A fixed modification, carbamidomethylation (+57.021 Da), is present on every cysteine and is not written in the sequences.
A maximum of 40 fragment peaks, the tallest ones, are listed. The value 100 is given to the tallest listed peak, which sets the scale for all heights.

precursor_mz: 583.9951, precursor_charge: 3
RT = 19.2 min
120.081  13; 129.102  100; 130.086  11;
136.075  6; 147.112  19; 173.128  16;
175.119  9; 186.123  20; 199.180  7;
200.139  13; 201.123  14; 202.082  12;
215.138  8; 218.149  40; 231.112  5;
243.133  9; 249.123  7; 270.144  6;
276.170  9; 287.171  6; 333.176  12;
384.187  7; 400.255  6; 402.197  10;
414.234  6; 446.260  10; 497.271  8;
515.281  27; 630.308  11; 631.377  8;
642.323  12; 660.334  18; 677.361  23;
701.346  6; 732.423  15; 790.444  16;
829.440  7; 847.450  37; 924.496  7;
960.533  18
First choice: KFTVSNIIDTGKIDAK
Match probability: 0.99
Other contenders: none close
Mods: none; Calculated mass: 1748.9672 Da; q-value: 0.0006; Species: Kuenenia stuttgartiensis; Residues the ladder does not order: K1-F2, T3-N6, G11-K12
Peak labels:
imm. F: 120.081
y1-H2O: 129.102
y1-NH3: 130.086
y1: 147.112
GK internal: 186.123
y2-H2O: 200.139
y2-NH3: 201.123
SN internal: 202.082
y2: 218.149
FT-H2O internal: 231.112
FT internal: 249.123
b2: 276.170
TGK internal: 287.171
y3: 333.176
TGKI internal: 400.255
TVSN internal: 402.197
VSNI internal: 414.234
y4: 446.260
y6: 631.377
b6-NH3: 660.334
b6: 677.361
y7: 732.423
b7: 790.444
y8-H2O: 829.440
y8: 847.450
y9: 960.533

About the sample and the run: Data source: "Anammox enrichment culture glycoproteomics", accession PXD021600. The study's record names Candidatus Kuenenia stuttgartensis and Candidatus Brocadia sapporoensis. The sample: material: enrichment culture biomass. Proteins were cut into peptides with trypsin. Fragmentation: HCD; instrument: Q Exactive.